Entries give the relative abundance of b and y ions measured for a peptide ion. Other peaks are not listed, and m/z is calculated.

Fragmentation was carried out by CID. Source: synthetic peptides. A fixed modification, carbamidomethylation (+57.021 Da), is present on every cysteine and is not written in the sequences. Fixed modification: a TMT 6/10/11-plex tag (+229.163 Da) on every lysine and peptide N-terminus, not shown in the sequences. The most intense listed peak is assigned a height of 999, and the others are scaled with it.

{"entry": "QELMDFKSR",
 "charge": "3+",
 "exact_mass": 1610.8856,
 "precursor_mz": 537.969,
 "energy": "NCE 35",
 "mzs": [175.119,262.151,310.208,358.229,383.742,441.256,487.271,506.776,563.318,600.355,619.409,627.839,675.878,719.394,731.396,766.477,846.423],
 "intensities": [30,10,10,50,999,40,180,90,230,110,30,80,170,110,100,20,470],
 "ann": ["y1","y2","y3++","b1","y4++","y5++","b2","y6++","y7++","b3","y3","y8++","b7++","b8++","b4","y4","b5"]}

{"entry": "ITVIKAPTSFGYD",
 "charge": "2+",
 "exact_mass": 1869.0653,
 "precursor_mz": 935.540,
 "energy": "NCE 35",
 "mzs": [343.254,354.130,444.302,501.198,542.878,543.370,588.230,591.405,607.816,641.929,656.454,664.358,685.445,689.278,713.893,758.979,764.416,786.330,787.490,857.368,869.021,1013.712,1084.749,1181.802,1214.625,1282.850,1327.710,1369.882,1426.778,1516.950,1527.826],
 "intensities": [190,170,240,40,340,390,40,40,20,330,290,60,400,40,50,440,20,440,829,360,999,549,679,30,440,160,390,50,130,10,370],
 "ann": ["b1","y3","b2","y4","b6++","b3","y5","b7++","y9++","b8++","b4","y10++","b9++","y6","y11++","b10++","y12++","y7","b11++","y8","b12++","b5","b6","b7","y9","b8","y10","b9","y11","b10","y12"]}

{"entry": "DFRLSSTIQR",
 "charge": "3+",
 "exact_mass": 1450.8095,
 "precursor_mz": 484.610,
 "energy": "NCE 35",
 "mzs": [175.119,303.178,324.687,345.197,346.190,416.262,424.745,468.261,492.266,517.309,518.785,554.317,575.327,604.341,639.356,648.367,691.373,804.457],
 "intensities": [30,10,60,569,70,30,10,20,10,20,70,999,90,40,180,110,40,50],
 "ann": ["y1","y2","b3++","b1","y6++","y3","b5++","b6++","b2","y4","b7++","y9++","b8++","y5","b9++","b3","y6","y7"]}

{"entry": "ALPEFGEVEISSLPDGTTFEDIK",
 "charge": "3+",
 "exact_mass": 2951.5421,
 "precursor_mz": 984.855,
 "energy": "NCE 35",
 "mzs": [376.276,414.291,489.360,604.387,640.387,676.351,732.893,733.429,776.409,787.455,819.925,844.477,876.467,880.498,940.988,973.519,1072.588,1082.593,1139.615,1201.630,1314.714,1351.694,1401.746,1464.778,1488.778,1551.810,1601.862,1638.842],
 "intensities": [134,51,72,51,62,350,62,144,51,62,51,41,21,72,62,154,124,21,41,154,72,999,31,41,31,21,165,10],
 "ann": ["y1","b2","y2","y3","b4","y10++","y11++","y4","y12++","b5","y13++","b6","y14++","y5","y15++","b7","b8","y7","y8","b9","b10","y10","b11","y11","b12","y12","b13","y13"]}

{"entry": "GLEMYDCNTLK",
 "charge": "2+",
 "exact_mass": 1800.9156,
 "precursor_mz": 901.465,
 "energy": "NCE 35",
 "mzs": [287.192,376.276,400.276,489.360,490.258,529.318,590.407,660.359,704.450,823.422,864.481,938.449,979.508,1098.480,1142.571,1212.523,1273.612,1313.570,1402.654,1426.654,1515.739],
 "intensities": [60,270,120,110,20,440,80,250,100,250,769,999,250,70,270,100,300,110,120,150,40],
 "ann": ["b1","y1","b2","y2","y6++","b3","y3","b4","y4","b5","y5","b6","y6","b7","y7","b8","y8","b9","y9","b10","y10"]}

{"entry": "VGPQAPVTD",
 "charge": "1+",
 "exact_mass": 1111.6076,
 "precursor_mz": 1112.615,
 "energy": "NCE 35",
 "mzs": [329.239,386.260,431.214,483.313,502.251,611.371,682.409,727.362,779.461,784.384,878.530,979.577],
 "intensities": [60,80,140,20,50,519,999,70,70,220,430,500],
 "ann": ["b1","b2","y4","b3","y5","b4","b5","y7","b6","y8","b7","b8"]}

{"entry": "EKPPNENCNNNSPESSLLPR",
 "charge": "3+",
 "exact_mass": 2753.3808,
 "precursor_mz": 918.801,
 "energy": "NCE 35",
 "mzs": [272.172,358.739,359.213,385.256,407.265,449.753,455.792,493.269,498.340,512.813,577.335,585.372,634.356,672.404,714.371,716.471,771.393,801.446,813.523,828.414,885.436,898.499,922.913,928.952,971.440,977.478,985.531,1019.966,1024.619,1041.999,1085.515,1099.574,1129.031,1153.662,1185.573,1198.595,1213.617,1242.115,1267.705,1290.642,1327.660,1427.735,1487.691,1541.778,1601.734,1655.821,1730.776,1769.864,1844.819,1941.872],
 "intensities": [100,90,130,80,30,20,60,10,60,270,310,130,250,400,180,609,380,70,30,450,639,999,10,230,10,20,420,440,130,260,70,260,100,120,210,230,150,519,110,150,110,20,50,20,80,20,20,10,10,10],
 "ann": ["y2","b2++","b1","y3","b3++","y8++","b4++","y9++","y4","b5++","b6++","y5","b7++","y6","b8++","b2","b9++","y7","b3","b10++","b11++","y8","y16++","b12++","y17++","b13++","y9","y18++","b5","b14++","b15++","y10","b16++","b6","b17++","y19++","y11","b18++","b7","b19++","y12","b8","y13","b9","y14","b10","y15","b11","y16","y17"]}

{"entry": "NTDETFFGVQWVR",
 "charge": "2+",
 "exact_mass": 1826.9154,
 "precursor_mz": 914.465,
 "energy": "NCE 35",
 "mzs": [344.213,445.261,446.245,460.267,519.780,560.288,570.303,588.325,634.825,687.394,689.330,742.862,744.415,790.378,891.484,937.446,1038.552,1084.515,1139.600,1141.536,1240.605,1268.642,1368.663,1383.669,1484.717,1554.743,1653.811],
 "intensities": [140,80,30,100,10,889,20,110,10,30,210,60,210,180,270,230,160,210,350,130,230,999,250,160,220,70,170],
 "ann": ["b1","b2","y7++","y3","y8++","b3","y9++","y4","y10++","y5","b4","y12++","y6","b5","y7","b6","y8","b7","y9","b8","b9","y10","b10","y11","y12","b11","b12"]}

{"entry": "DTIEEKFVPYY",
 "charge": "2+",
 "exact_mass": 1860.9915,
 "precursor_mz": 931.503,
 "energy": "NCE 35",
 "mzs": [345.145,442.197,446.245,541.266,559.329,587.821,652.342,661.374,688.371,710.908,759.408,817.414,840.966,1045.592,1174.635,1303.677,1321.740,1420.809,1517.809],
 "intensities": [30,50,10,10,10,100,10,380,60,999,50,40,100,30,40,20,50,190,20],
 "ann": ["y2","y3","b2","y4","b3","y7++","y8++","b7++","b4","b8++","y10++","b5","b10++","y6","y7","y8","b7","b8","y10"]}

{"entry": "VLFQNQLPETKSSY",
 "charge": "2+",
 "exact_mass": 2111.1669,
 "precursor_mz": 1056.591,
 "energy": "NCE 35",
 "mzs": [329.239,442.323,577.319,589.391,641.348,698.370,713.403,717.450,762.399,814.451,831.493,835.933,879.022,892.475,922.538,943.493,959.551,966.054,1040.546,1072.635,1153.630,1169.688,1281.689,1298.731,1395.732,1399.778,1523.790,1670.859,1783.943],
 "intensities": [77,135,38,154,192,19,96,173,19,230,135,38,192,19,230,269,480,173,999,596,211,38,115,115,230,58,135,173,173],
 "ann": ["b1","b2","y8++","b3","y9++","y10++","y4","b4","y11++","y5","b5","y12++","b11++","y13++","b12++","y6","b6","b13++","y7","b7","y8","b8","y9","b9","y10","b10","y11","y12","y13"]}

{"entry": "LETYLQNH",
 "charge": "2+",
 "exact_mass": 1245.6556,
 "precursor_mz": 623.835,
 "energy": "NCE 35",
 "mzs": [270.120,343.254,398.178,452.712,472.297,511.262,573.345,674.326,736.408,775.373,849.492,904.416,977.551,1091.593],
 "intensities": [270,80,70,10,170,120,160,50,549,80,689,50,999,969],
 "ann": ["y2","b1","y3","y7++","b2","y4","b3","y5","b4","y6","b5","y7","b6","b7"]}

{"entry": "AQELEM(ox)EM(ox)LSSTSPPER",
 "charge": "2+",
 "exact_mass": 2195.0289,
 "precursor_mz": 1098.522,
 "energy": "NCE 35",
 "mzs": [429.266,498.267,558.308,585.299,671.393,686.347,773.379,800.435,860.411,947.471,973.495,1076.513,1120.530,1249.573,1336.633,1396.608,1423.665,1510.697,1638.735,1698.776],
 "intensities": [250,999,624,375,375,250,500,874,624,125,250,250,250,125,250,250,125,250,125,250],
 "ann": ["b2","y4","b3","y5","b4","y6","y7","b5","y8","b6","y9","b7","y10","y11","b9","y12","b10","b11","y14","b13"]}